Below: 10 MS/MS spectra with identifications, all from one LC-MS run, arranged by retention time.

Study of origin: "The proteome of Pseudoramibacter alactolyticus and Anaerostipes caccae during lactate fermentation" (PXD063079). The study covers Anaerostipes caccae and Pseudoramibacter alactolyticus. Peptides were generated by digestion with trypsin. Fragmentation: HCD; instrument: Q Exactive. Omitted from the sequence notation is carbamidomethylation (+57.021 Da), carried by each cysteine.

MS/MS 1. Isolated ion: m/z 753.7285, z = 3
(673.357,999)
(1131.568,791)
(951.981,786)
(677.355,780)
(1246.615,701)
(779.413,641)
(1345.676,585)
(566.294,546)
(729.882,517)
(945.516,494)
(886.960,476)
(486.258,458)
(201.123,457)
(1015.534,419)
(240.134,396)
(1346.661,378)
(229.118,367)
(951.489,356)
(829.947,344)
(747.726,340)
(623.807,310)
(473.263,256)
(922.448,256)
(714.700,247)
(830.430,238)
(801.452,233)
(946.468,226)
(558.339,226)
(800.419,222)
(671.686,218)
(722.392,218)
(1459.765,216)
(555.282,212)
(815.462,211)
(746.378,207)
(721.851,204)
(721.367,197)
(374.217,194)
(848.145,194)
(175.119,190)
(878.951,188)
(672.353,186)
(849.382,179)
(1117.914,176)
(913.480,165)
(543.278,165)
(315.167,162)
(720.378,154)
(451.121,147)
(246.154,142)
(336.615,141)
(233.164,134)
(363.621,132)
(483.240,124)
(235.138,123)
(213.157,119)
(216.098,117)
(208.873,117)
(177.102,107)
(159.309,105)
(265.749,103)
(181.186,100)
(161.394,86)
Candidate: VEKENTVIVDGEGSKDAIQAR via the M+1 peak
Confidence: 0.99
Elemental formula: C94H160N28O36 | Monoisotopic mass: 2257.1550 Da
Fragment assignments:
(673.357,999) [y(6)]
(1131.568,791) [y(11)]
(951.981,786) [?]
(677.355,780) [y(19) 3+]
(1246.615,701) [y(12)]
(779.413,641) [y(15) 2+]
(1345.676,585) [y(13)]
(566.294,546) [y(11) 2+]
(729.882,517) [y(14) 2+]
(945.516,494) [y(9)]
(886.960,476) [y(17) 2+]
(486.258,458) [b(4)]
(201.123,457) [a(2)]
(1015.534,419) [y(19) 2+]
(240.134,396) [?]
(1346.661,378) [?]
(229.118,367) [b(2)]
(951.489,356) [y(18) 2+]
(829.947,344) [y(16) 2+]
(747.726,340) [parent-NH3 3+]
(623.807,310) [y(12) 2+]
(473.263,256) [y(9) 2+]
(922.448,256) [?]
(714.700,247) [?]
(830.430,238) [?]
(801.452,233) [y(7)]
(946.468,226) [?]
(558.339,226) [y(5)]
(800.419,222) [b(7)]
(671.686,218) [?]
(722.392,218) [?]
(1459.765,216) [?]
(555.282,212) [?]
(815.462,211) [?]
(746.378,207) [?]
(721.851,204) [?]
(721.367,197) [y(14)-NH3 2+]
(374.217,194) [y(3)]
(848.145,194) [?]
(175.119,190) [y(1)]
(878.951,188) [?]
(672.353,186) [?]
(849.382,179) [?]
(1117.914,176) [?]
(913.480,165) [?]
(543.278,165) [?]
(315.167,162) [int(NTV)]
(720.378,154) [?]
(451.121,147) [?]
(246.154,142) [y(2)]
(336.615,141) [?]
(233.164,134) [?]
(363.621,132) [?]
(483.240,124) [?]
(235.138,123) [?]
(213.157,119) [?]
(216.098,117) [int(NT)]
(208.873,117) [?]
(177.102,107) [?]
(159.309,105) [?]
(265.749,103) [?]
(181.186,100) [?]
(161.394,86) [?]

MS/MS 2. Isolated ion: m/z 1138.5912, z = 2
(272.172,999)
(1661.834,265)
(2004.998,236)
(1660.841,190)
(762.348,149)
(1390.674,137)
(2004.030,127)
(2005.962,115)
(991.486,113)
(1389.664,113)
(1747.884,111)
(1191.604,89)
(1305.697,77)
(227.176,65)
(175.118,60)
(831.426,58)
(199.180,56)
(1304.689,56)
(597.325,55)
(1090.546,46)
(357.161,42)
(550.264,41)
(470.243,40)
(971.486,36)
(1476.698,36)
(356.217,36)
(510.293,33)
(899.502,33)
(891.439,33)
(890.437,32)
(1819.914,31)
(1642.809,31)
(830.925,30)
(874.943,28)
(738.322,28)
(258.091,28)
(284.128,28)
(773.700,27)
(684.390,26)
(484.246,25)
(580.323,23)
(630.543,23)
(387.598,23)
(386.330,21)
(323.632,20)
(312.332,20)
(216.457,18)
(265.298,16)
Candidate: LIETASPCVLTVTKPDYDPR via the M+1 peak
Confidence: 0.99
Elemental formula: C100H163N25O33S | Monoisotopic mass: 2274.1566 Da
Fragment assignments:
(272.172,999) [y(2)]
(1661.834,265) [y(14) iso1]
(2004.998,236) [?]
(1660.841,190) [y(14)]
(762.348,149) [y(6)]
(1390.674,137) [?]
(2004.030,127) [b(18)]
(2005.962,115) [?]
(991.486,113) [y(8)]
(1389.664,113) [?]
(1747.884,111) [y(15)]
(1191.604,89) [y(10)]
(1305.697,77) [y(11) iso1]
(227.176,65) [b(2)]
(175.118,60) [y(1)]
(831.426,58) [y(14) 2+ iso1]
(199.180,56) [a(2)]
(1304.689,56) [y(11)]
(597.325,55) [b(6)-H2O]
(1090.546,46) [y(9)]
(357.161,42) [int(PCV)]
(550.264,41) [y(4)]
(470.243,40) [int(PCVL)]
(971.486,36) [b(9)]
(1476.698,36) [?]
(356.217,36) [b(3)]
(510.293,33) [b(5)-H2O]
(899.502,33) [?]
(891.439,33) [y(7) iso1]
(890.437,32) [y(7)]
(1819.914,31) [?]
(1642.809,31) [y(14)-H2O]
(830.925,30) [y(14) 2+]
(874.943,28) [?]
(738.322,28) [?]
(258.091,28) [int(PC)]
(284.128,28) [?]
(773.700,27) [?]
(684.390,26) [?]
(484.246,25) [?]
(580.323,23) [?]
(630.543,23) [?]
(387.598,23) [?]
(386.330,21) [?]
(323.632,20) [?]
(312.332,20) [?]
(216.457,18) [?]
(265.298,16) [?]

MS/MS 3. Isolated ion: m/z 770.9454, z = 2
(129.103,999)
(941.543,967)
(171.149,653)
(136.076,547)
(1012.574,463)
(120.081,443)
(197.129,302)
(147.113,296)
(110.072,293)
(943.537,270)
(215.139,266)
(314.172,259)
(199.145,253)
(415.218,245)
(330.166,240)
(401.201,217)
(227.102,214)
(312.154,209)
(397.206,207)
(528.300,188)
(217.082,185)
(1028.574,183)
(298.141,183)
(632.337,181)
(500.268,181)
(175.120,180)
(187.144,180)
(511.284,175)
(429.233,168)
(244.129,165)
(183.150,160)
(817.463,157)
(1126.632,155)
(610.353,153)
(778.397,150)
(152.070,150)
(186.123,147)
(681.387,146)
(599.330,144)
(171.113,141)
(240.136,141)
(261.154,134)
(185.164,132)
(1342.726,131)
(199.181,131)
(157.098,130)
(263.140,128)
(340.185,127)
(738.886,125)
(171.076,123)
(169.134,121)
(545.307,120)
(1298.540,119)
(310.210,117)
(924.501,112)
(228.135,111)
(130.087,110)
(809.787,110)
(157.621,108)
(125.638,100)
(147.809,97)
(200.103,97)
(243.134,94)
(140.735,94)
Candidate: VVDTLAPVISNVANK via the M+1 peak
Confidence: 0.99
Elemental formula: C68H118N18O22 | Monoisotopic mass: 1538.8668 Da
Fragment assignments:
(129.103,999) [y(1)-H2O]
(941.543,967) [y(9)]
(171.149,653) [a(2)]
(136.076,547) [?]
(1012.574,463) [y(10)]
(120.081,443) [?]
(197.129,302) [?]
(147.113,296) [y(1)]
(110.072,293) [?]
(943.537,270) [?]
(215.139,266) [?]
(314.172,259) [b(3)]
(199.145,253) [b(2)]
(415.218,245) [b(4)]
(330.166,240) [int(DTL)]
(401.201,217) [int(DTLA)]
(227.102,214) [?]
(312.154,209) [int(DTL-H2O)]
(397.206,207) [b(4)-H2O]
(528.300,188) [b(5)]
(217.082,185) [?]
(1028.574,183) [?]
(298.141,183) [?]
(632.337,181) [y(6)]
(500.268,181) [?]
(175.120,180) [?]
(187.144,180) [?]
(511.284,175) [int(PVISN)]
(429.233,168) [int(VDTL)]
(244.129,165) [y(2)-NH3]
(183.150,160) [?]
(817.463,157) [?]
(1126.632,155) [?]
(610.353,153) [int(PVISNV)]
(778.397,150) [?]
(152.070,150) [?]
(186.123,147) [?]
(681.387,146) [?]
(599.330,144) [b(6)]
(171.113,141) [?]
(240.136,141) [?]
(261.154,134) [y(2)]
(185.164,132) [?]
(1342.726,131) [?]
(199.181,131) [?]
(157.098,130) [?]
(263.140,128) [?]
(340.185,127) [?]
(738.886,125) [?]
(171.076,123) [?]
(169.134,121) [?]
(545.307,120) [y(5)]
(1298.540,119) [?]
(310.210,117) [int(PVI)]
(924.501,112) [y(9)-NH3]
(228.135,111) [?]
(130.087,110) [y(1)-NH3]
(809.787,110) [?]
(157.621,108) [?]
(125.638,100) [?]
(147.809,97) [?]
(200.103,97) [?]
(243.134,94) [?]
(140.735,94) [?]

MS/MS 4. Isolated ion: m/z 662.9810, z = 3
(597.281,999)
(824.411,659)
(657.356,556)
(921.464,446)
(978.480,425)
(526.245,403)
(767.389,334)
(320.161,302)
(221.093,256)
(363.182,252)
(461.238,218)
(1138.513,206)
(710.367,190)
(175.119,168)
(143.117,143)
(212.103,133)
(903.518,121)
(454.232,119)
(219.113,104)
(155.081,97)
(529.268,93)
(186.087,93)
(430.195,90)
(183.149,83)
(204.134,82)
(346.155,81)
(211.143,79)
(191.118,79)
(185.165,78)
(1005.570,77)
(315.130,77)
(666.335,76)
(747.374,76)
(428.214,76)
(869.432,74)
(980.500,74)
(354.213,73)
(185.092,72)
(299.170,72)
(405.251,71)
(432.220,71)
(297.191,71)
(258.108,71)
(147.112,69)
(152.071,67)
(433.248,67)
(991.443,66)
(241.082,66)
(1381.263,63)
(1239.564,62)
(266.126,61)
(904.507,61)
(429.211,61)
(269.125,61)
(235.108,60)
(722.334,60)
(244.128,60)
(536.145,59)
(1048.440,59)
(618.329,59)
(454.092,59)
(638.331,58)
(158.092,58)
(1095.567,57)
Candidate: YGVLGQETCGPGGIAYGMR via the M+1 peak
Confidence: 0.99
Elemental formula: C85H132N24O27S2 | Monoisotopic mass: 1984.9135 Da
Fragment assignments:
(597.281,999) [y(5)]
(824.411,659) [y(8)]
(657.356,556) [?]
(921.464,446) [y(9)]
(978.480,425) [y(10)]
(526.245,403) [y(4)]
(767.389,334) [y(7)]
(320.161,302) [b(3)]
(221.093,256) [b(2)]
(363.182,252) [y(3)]
(461.238,218) [y(9) 2+]
(1138.513,206) [y(11)]
(710.367,190) [y(6)]
(175.119,168) [y(1)]
(143.117,143) [?]
(212.103,133) [int(GPG)]
(903.518,121) [?]
(454.232,119) [?]
(219.113,104) [?]
(155.081,97) [int(GP)]
(529.268,93) [?]
(186.087,93) [int(GQ)]
(430.195,90) [?]
(183.149,83) [?]
(204.134,82) [?]
(346.155,81) [y(3)-NH3]
(211.143,79) [?]
(191.118,79) [?]
(185.165,78) [?]
(1005.570,77) [?]
(315.130,77) [int(GQE)]
(666.335,76) [?]
(747.374,76) [b(7)]
(428.214,76) [int(LGQE)]
(869.432,74) [?]
(980.500,74) [?]
(354.213,73) [?]
(185.092,72) [?]
(299.170,72) [int(LGQ)]
(405.251,71) [a(4)]
(432.220,71) [?]
(297.191,71) [?]
(258.108,71) [int(QE)]
(147.112,69) [?]
(152.071,67) [?]
(433.248,67) [b(4)]
(991.443,66) [?]
(241.082,66) [?]
(1381.263,63) [?]
(1239.564,62) [y(12)]
(266.126,61) [?]
(904.507,61) [?]
(429.211,61) [?]
(269.125,61) [int(GPGG)]
(235.108,60) [int(AY)]
(722.334,60) [?]
(244.128,60) [?]
(536.145,59) [?]
(1048.440,59) [b(10)-NH3]
(618.329,59) [b(6)]
(454.092,59) [?]
(638.331,58) [?]
(158.092,58) [y(1)-NH3]
(1095.567,57) [?]

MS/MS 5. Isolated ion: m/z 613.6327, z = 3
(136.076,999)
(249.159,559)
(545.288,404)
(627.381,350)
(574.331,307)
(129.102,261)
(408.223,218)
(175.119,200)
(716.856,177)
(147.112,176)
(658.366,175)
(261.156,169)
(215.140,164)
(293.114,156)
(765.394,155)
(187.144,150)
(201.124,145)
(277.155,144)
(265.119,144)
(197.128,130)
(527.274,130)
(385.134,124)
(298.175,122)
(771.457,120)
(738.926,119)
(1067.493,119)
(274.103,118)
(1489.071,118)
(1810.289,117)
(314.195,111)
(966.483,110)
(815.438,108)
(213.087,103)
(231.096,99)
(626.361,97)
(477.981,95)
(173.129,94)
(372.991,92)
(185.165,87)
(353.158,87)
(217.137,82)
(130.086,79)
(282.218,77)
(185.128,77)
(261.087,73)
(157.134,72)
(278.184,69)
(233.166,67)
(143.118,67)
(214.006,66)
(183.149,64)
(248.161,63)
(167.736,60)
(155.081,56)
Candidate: IYETGDMEQLIHFNK via the M+1 peak
Confidence: 0.99
Elemental formula: C82H124N20O26S | Monoisotopic mass: 1836.8716 Da
Fragment assignments:
(136.076,999) [Imm-Y]
(249.159,559) [a(2)]
(545.288,404) [y(4)]
(627.381,350) [?]
(574.331,307) [?]
(129.102,261) [y(1)-H2O]
(408.223,218) [y(3)]
(175.119,200) [?]
(716.856,177) [y(12) 2+]
(147.112,176) [y(1)]
(658.366,175) [y(5)]
(261.156,169) [y(2)]
(215.140,164) [?]
(293.114,156) [?]
(765.394,155) [?]
(187.144,150) [?]
(201.124,145) [?]
(277.155,144) [b(2)]
(265.119,144) [?]
(197.128,130) [?]
(527.274,130) [y(4)-H2O]
(385.134,124) [?]
(298.175,122) [?]
(771.457,120) [y(6)]
(738.926,119) [?]
(1067.493,119) [?]
(274.103,118) [int(TGD)]
(1489.071,118) [?]
(1810.289,117) [?]
(314.195,111) [?]
(966.483,110) [?]
(815.438,108) [?]
(213.087,103) [?]
(231.096,99) [?]
(626.361,97) [?]
(477.981,95) [?]
(173.129,94) [?]
(372.991,92) [?]
(185.165,87) [?]
(353.158,87) [?]
(217.137,82) [?]
(130.086,79) [y(1)-NH3]
(282.218,77) [?]
(185.128,77) [?]
(261.087,73) [?]
(157.134,72) [?]
(278.184,69) [?]
(233.166,67) [?]
(143.118,67) [?]
(214.006,66) [?]
(183.149,64) [?]
(248.161,63) [?]
(167.736,60) [?]
(155.081,56) [?]

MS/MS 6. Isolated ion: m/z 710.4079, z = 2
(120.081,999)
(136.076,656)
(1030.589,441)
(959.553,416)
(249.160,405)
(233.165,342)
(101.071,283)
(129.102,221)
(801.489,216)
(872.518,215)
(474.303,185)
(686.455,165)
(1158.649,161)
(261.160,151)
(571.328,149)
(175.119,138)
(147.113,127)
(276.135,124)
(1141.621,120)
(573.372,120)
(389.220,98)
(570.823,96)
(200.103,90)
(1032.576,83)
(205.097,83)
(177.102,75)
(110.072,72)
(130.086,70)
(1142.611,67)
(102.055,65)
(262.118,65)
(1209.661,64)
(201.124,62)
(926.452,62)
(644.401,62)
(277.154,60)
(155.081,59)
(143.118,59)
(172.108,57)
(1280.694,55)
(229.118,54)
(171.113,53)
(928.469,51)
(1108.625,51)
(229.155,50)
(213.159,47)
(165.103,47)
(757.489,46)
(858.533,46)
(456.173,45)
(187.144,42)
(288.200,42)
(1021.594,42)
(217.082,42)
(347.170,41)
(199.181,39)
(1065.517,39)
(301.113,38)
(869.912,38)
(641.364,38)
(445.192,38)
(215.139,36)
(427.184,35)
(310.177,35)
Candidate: LFQASADLVSVIR via the M+1 peak
Confidence: 0.99
Elemental formula: C64H107N17O19 | Monoisotopic mass: 1417.7929 Da
Fragment assignments:
(120.081,999) [Imm-F]
(136.076,656) [?]
(1030.589,441) [y(10)]
(959.553,416) [y(9)]
(249.160,405) [?]
(233.165,342) [a(2)]
(101.071,283) [Imm-Q]
(129.102,221) [?]
(801.489,216) [y(7)]
(872.518,215) [y(8)]
(474.303,185) [y(4)]
(686.455,165) [y(6)]
(1158.649,161) [y(11)]
(261.160,151) [b(2)]
(571.328,149) [y(11)-H2O 2+ iso1]
(175.119,138) [y(1)]
(147.113,127) [?]
(276.135,124) [int(FQ)]
(1141.621,120) [y(11)-NH3]
(573.372,120) [y(5)]
(389.220,98) [b(3)]
(570.823,96) [y(11)-H2O 2+]
(200.103,90) [int(QA)]
(1032.576,83) [?]
(205.097,83) [?]
(177.102,75) [?]
(110.072,72) [?]
(130.086,70) [?]
(1142.611,67) [?]
(102.055,65) [?]
(262.118,65) [?]
(1209.661,64) [?]
(201.124,62) [int(DL-CO)]
(926.452,62) [?]
(644.401,62) [?]
(277.154,60) [?]
(155.081,59) [?]
(143.118,59) [?]
(172.108,57) [int(QA-CO)]
(1280.694,55) [?]
(229.118,54) [int(DL)]
(171.113,53) [?]
(928.469,51) [b(9)-NH3]
(1108.625,51) [?]
(229.155,50) [?]
(213.159,47) [int(LV)]
(165.103,47) [?]
(757.489,46) [?]
(858.533,46) [?]
(456.173,45) [?]
(187.144,42) [?]
(288.200,42) [y(2)]
(1021.594,42) [?]
(217.082,42) [?]
(347.170,41) [int(FQA)]
(199.181,39) [?]
(1065.517,39) [?]
(301.113,38) [?]
(869.912,38) [?]
(641.364,38) [?]
(445.192,38) [?]
(215.139,36) [?]
(427.184,35) [?]
(310.177,35) [?]

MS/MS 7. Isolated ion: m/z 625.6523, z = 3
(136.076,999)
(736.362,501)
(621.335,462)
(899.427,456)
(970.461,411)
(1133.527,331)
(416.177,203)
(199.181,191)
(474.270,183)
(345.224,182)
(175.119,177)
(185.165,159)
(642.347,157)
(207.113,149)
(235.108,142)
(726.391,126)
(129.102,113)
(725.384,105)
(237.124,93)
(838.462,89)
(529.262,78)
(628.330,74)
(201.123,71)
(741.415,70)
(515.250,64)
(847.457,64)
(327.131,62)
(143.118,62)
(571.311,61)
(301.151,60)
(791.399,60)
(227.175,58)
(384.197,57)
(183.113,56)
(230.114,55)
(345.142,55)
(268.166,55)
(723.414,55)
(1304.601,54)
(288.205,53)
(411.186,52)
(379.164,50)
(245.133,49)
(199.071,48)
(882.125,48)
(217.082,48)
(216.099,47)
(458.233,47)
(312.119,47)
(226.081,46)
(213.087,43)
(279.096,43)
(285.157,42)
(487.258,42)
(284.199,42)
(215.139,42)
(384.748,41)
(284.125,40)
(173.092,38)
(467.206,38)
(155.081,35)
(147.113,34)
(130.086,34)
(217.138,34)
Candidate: LIDTQAVYAYDFEGIR via the M+1 peak
Confidence: 0.99
Elemental formula: C86H128N20O27 | Monoisotopic mass: 1872.9258 Da
Fragment assignments:
(136.076,999) [Imm-Y]
(736.362,501) [y(6)]
(621.335,462) [y(5)]
(899.427,456) [y(7)]
(970.461,411) [y(8)]
(1133.527,331) [y(9)]
(416.177,203) [int(DTQA)]
(199.181,191) [a(2)]
(474.270,183) [y(4)]
(345.224,182) [y(3)]
(175.119,177) [y(1)]
(185.165,159) [?]
(642.347,157) [b(6)]
(207.113,149) [int(YA-CO)]
(235.108,142) [int(YA)]
(726.391,126) [?]
(129.102,113) [?]
(725.384,105) [?]
(237.124,93) [?]
(838.462,89) [?]
(529.262,78) [?]
(628.330,74) [?]
(201.123,71) [?]
(741.415,70) [b(7)]
(515.250,64) [?]
(847.457,64) [?]
(327.131,62) [int(DTQ-H2O)]
(143.118,62) [?]
(571.311,61) [b(5)]
(301.151,60) [int(TQA)]
(791.399,60) [?]
(227.175,58) [b(2)]
(384.197,57) [?]
(183.113,56) [?]
(230.114,55) [int(TQ)]
(345.142,55) [int(DTQ)]
(268.166,55) [?]
(723.414,55) [?]
(1304.601,54) [?]
(288.205,53) [y(2)]
(411.186,52) [?]
(379.164,50) [?]
(245.133,49) [?]
(199.071,48) [int(DT-H2O)]
(882.125,48) [?]
(217.082,48) [int(DT)]
(216.099,47) [?]
(458.233,47) [?]
(312.119,47) [?]
(226.081,46) [?]
(213.087,43) [?]
(279.096,43) [int(YD)]
(285.157,42) [?]
(487.258,42) [?]
(284.199,42) [?]
(215.139,42) [?]
(384.748,41) [?]
(284.125,40) [?]
(173.092,38) [?]
(467.206,38) [?]
(155.081,35) [?]
(147.113,34) [?]
(130.086,34) [?]
(217.138,34) [?]

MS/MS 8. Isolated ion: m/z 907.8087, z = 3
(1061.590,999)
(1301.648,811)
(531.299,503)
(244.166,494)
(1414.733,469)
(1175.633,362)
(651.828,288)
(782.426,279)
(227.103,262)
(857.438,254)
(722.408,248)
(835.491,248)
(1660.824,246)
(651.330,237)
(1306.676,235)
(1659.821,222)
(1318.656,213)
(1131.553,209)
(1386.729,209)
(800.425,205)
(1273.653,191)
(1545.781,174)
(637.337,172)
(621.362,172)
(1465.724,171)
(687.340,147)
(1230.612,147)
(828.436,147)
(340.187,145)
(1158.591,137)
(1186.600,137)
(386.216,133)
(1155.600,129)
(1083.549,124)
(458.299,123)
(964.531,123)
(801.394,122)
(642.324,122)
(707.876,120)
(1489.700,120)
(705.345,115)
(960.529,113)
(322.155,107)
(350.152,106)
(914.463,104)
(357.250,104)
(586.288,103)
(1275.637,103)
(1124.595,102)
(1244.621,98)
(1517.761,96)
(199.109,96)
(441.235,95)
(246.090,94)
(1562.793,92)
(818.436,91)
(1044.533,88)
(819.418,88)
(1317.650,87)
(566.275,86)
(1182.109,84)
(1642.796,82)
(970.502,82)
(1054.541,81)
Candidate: GLSTDLNRPEFAIMNPELTYTLPK via the M+1 peak
Confidence: 0.99
Elemental formula: C122H194N30O38S | Monoisotopic mass: 2719.3891 Da
Fragment assignments:
(1061.590,999) [y(9)]
(1301.648,811) [b(12)]
(531.299,503) [y(9) 2+]
(244.166,494) [y(2)]
(1414.733,469) [b(13)]
(1175.633,362) [y(10)]
(651.828,288) [b(12) 2+ iso1]
(782.426,279) [?]
(227.103,262) [int(PE)]
(857.438,254) [b(8)]
(722.408,248) [y(6)]
(835.491,248) [y(7)]
(1660.824,246) [b(15) iso1]
(651.330,237) [b(12) 2+]
(1306.676,235) [y(11)]
(1659.821,222) [b(15)]
(1318.656,213) [?]
(1131.553,209) [?]
(1386.729,209) [?]
(800.425,205) [?]
(1273.653,191) [a(12)]
(1545.781,174) [b(14)]
(637.337,172) [?]
(621.362,172) [y(5)]
(1465.724,171) [?]
(687.340,147) [?]
(1230.612,147) [b(11)]
(828.436,147) [?]
(340.187,145) [int(PEL)]
(1158.591,137) [y(10)-NH3]
(1186.600,137) [?]
(386.216,133) [?]
(1155.600,129) [?]
(1083.549,124) [b(10)]
(458.299,123) [y(4)]
(964.531,123) [y(8)]
(801.394,122) [?]
(642.324,122) [b(12)-H2O 2+]
(707.876,120) [b(13) 2+]
(1489.700,120) [?]
(705.345,115) [int(PELTYT)]
(960.529,113) [?]
(322.155,107) [?]
(350.152,106) [?]
(914.463,104) [?]
(357.250,104) [y(3)]
(586.288,103) [?]
(1275.637,103) [y(22) 2+]
(1124.595,102) [?]
(1244.621,98) [?]
(1517.761,96) [?]
(199.109,96) [int(PE-CO)]
(441.235,95) [int(PELT)]
(246.090,94) [int(MN)]
(1562.793,92) [?]
(818.436,91) [?]
(1044.533,88) [?]
(819.418,88) [?]
(1317.650,87) [?]
(566.275,86) [?]
(1182.109,84) [?]
(1642.796,82) [b(15)-NH3]
(970.502,82) [?]
(1054.541,81) [?]

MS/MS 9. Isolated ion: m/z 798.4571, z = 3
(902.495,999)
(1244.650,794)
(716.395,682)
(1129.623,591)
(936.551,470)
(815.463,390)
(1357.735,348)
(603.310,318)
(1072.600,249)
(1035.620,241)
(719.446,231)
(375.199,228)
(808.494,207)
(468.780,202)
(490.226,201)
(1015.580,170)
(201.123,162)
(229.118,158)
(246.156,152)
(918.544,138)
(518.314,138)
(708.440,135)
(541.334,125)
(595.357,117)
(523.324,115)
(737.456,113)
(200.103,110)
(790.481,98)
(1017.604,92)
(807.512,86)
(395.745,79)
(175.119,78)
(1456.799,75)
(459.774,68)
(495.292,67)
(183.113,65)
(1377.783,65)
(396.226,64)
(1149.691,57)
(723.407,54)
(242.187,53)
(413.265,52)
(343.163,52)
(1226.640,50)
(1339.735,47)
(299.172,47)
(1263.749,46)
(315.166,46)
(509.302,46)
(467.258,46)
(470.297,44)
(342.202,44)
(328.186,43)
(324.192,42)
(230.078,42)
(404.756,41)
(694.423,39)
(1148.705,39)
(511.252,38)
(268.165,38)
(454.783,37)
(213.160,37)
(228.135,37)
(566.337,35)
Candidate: EVLKAPVAQVLDGGLSVIIDEAR via the M+1 peak
Confidence: 0.99
Elemental formula: C106H182N28O34 | Monoisotopic mass: 2391.3373 Da
Fragment assignments:
(902.495,999) [y(8)]
(1244.650,794) [y(12)]
(716.395,682) [y(6)]
(1129.623,591) [y(11)]
(936.551,470) [b(9)]
(815.463,390) [y(7)]
(1357.735,348) [y(13)]
(603.310,318) [y(5)]
(1072.600,249) [y(10)]
(1035.620,241) [b(10)]
(719.446,231) [b(7)-H2O]
(375.199,228) [y(3)]
(808.494,207) [b(8)]
(468.780,202) [b(9) 2+]
(490.226,201) [y(4)]
(1015.580,170) [y(9)]
(201.123,162) [a(2)]
(229.118,158) [b(2)]
(246.156,152) [y(2)]
(918.544,138) [b(9)-H2O]
(518.314,138) [b(10) 2+]
(708.440,135) [?]
(541.334,125) [b(5)]
(595.357,117) [?]
(523.324,115) [b(5)-H2O]
(737.456,113) [b(7)]
(200.103,110) [int(AQ)]
(790.481,98) [b(8)-H2O]
(1017.604,92) [b(10)-H2O]
(807.512,86) [?]
(395.745,79) [b(8)-H2O 2+]
(175.119,78) [y(1)]
(1456.799,75) [y(14)]
(459.774,68) [b(9)-H2O 2+]
(495.292,67) [int(PVAQV)]
(183.113,65) [?]
(1377.783,65) [b(14)]
(396.226,64) [int(PVAQ)]
(1149.691,57) [?]
(723.407,54) [?]
(242.187,53) [int(LK)]
(413.265,52) [?]
(343.163,52) [int(LDGG)]
(1226.640,50) [y(12)-H2O]
(1339.735,47) [y(13)-H2O]
(299.172,47) [int(VAQ)]
(1263.749,46) [?]
(315.166,46) [int(GGLS)]
(509.302,46) [?]
(467.258,46) [?]
(470.297,44) [b(4)]
(342.202,44) [b(3)]
(328.186,43) [int(VLD)]
(324.192,42) [b(3)-H2O]
(230.078,42) [int(DGG)]
(404.756,41) [?]
(694.423,39) [?]
(1148.705,39) [b(11)]
(511.252,38) [?]
(268.165,38) [int(APV)]
(454.783,37) [?]
(213.160,37) [int(VL)]
(228.135,37) [int(QV)]
(566.337,35) [b(11)-NH3 2+]

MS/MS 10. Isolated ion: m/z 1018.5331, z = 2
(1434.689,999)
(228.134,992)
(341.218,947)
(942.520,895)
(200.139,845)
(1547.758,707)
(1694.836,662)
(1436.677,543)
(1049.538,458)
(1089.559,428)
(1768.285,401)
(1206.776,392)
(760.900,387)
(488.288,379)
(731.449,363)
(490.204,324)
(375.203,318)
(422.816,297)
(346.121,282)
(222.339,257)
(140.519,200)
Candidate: NILFICGGAFPDLDEIIK via the M+1 peak
Confidence: 0.90
Elemental formula: C94H147N21O27S | Monoisotopic mass: 2034.0496 Da
Fragment assignments:
(1434.689,999) [y(13)]
(228.134,992) [b(2)]
(341.218,947) [b(3)]
(942.520,895) [y(8)]
(200.139,845) [a(2)]
(1547.758,707) [y(14)]
(1694.836,662) [y(15)]
(1436.677,543) [?]
(1049.538,458) [?]
(1089.559,428) [?]
(1768.285,401) [?]
(1206.776,392) [?]
(760.900,387) [?]
(488.288,379) [b(4)]
(731.449,363) [?]
(490.204,324) [?]
(375.203,318) [?]
(422.816,297) [?]
(346.121,282) [?]
(222.339,257) [?]
(140.519,200) [?]